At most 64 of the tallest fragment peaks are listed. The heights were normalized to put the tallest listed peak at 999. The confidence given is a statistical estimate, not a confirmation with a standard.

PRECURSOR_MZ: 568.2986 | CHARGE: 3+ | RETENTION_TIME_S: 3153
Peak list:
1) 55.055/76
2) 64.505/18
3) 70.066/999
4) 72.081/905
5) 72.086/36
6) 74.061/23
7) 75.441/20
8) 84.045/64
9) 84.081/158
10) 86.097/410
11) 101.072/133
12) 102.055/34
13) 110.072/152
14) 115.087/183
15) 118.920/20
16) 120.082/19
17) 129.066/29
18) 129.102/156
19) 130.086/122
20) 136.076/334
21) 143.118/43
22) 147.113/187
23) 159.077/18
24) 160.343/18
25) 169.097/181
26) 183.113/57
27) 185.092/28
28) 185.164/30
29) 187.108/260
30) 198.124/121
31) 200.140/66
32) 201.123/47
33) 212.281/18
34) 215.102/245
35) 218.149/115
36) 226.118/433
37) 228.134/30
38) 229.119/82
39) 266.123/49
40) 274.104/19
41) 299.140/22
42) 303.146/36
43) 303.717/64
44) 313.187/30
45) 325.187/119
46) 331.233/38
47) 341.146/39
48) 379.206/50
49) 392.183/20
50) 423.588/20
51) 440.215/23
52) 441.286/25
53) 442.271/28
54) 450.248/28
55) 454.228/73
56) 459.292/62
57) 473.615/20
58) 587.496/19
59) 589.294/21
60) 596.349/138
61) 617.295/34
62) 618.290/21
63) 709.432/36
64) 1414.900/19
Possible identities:
  VDPQVEYYIHQIAK | 99%
Elemental formula: C79H119N19O23; Monoisotopic mass: 1701.8726 Da; Error: +0.8 ppm; Cleavages seen: 8 of 13; Protein match: Probable potassium transport system protein Kup (kup, A0A3F3H1F0); Residues: 552-565; Organism: Fructobacillus tropaeoli; Order not fixed by the main ion series: V1-D2, P3-Q4, V5-Y8
Labelled peaks:
147.113: y1
74.061: y1²⁺
218.149: y2
331.233: y3
459.292: y4
596.349: y5
709.432: y6
215.102: b2
440.215: b4
129.102: y1-H2O
130.086: y1-NH3
200.140: y2-H2O
201.123: y2-NH3
442.271: y4-NH3
187.108: a2
198.124: internal PQ-CO
226.118: internal PQ
228.134: internal QV
229.119: internal VE
266.123: internal HQ
313.187: internal QIA
325.187: internal PQV
341.146: internal DPQ
379.206: internal IHQ
392.183: internal VEY
450.248: internal HQIA
454.228: internal PQVE
617.295: internal PQVEY
70.066: P immonium
72.081: V immonium
84.045: E-H2O immonium
84.081: K-NH3 immonium
86.097: L/I immonium
101.072: Q immonium
102.055: E immonium
110.072: H immonium
136.076: Y immonium

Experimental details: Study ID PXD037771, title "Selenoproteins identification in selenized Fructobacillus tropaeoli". Source organism: Fructobacillus tropaeoli. Recorded for this sample: strain: CRL 2034; material: cell-free extract; medium: MRSf; time: 24 h growth; extract: size-exclusion chromatography selenium peak fraction, trypsin digest. Protein digestion was performed with trypsin. Fragmentation was carried out by HCD, with Q Exactive HF as the instrument.